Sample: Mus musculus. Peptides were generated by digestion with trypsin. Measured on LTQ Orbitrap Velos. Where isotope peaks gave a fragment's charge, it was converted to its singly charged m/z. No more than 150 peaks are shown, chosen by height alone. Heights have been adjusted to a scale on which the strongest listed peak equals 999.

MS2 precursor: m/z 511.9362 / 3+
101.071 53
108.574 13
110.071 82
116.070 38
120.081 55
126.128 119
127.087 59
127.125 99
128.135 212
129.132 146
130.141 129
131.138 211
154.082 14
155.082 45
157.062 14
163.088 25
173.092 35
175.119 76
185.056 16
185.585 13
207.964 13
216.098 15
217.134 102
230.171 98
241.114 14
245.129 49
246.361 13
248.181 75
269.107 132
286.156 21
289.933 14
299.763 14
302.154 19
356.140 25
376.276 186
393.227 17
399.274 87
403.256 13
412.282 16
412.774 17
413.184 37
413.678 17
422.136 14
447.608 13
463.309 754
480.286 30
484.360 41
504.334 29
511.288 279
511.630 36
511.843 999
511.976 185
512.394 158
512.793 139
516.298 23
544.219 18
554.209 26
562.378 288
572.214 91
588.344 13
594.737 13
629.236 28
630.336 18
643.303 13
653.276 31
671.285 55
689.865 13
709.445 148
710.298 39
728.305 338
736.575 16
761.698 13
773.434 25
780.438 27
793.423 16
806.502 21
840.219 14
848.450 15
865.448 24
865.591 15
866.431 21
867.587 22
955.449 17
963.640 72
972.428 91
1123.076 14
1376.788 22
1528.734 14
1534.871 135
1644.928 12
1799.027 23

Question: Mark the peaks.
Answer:
- y1, 376.276
- y2, 463.309
- y3, 562.378
- y4, 709.445
- y5, 806.502
- b2, 269.107
- b3, 356.140
- b5, 572.214
- b6, 671.285
- b7, 728.305
- b8++, 413.184
- b9, 972.428
- b5-H2O, 554.209
- b6-H2O, 653.276
- b7-H2O, 710.298
- a2, 241.114
- a5, 544.219
- GP-CO internal, 127.087
- GP internal, 155.082
- PF-CO internal, 217.134
- PF internal, 245.129
- H immonium, 110.071
- F immonium, 120.081
- intact tag, 230.171
- tag reporter, 126.128
- tag reporter, 127.125
- tag reporter, 128.135
- tag reporter, 129.132
- tag reporter, 130.141
- tag reporter, 131.138

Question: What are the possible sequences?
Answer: MHSSEVGPFVSK(tmt)
Estimated confidence: 99%

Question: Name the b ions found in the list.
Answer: b2, b3, b5, b6, b7, b8 and b9.

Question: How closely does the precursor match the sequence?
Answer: The calculated m/z comes out at 511.9359, for an error of +0.5 ppm.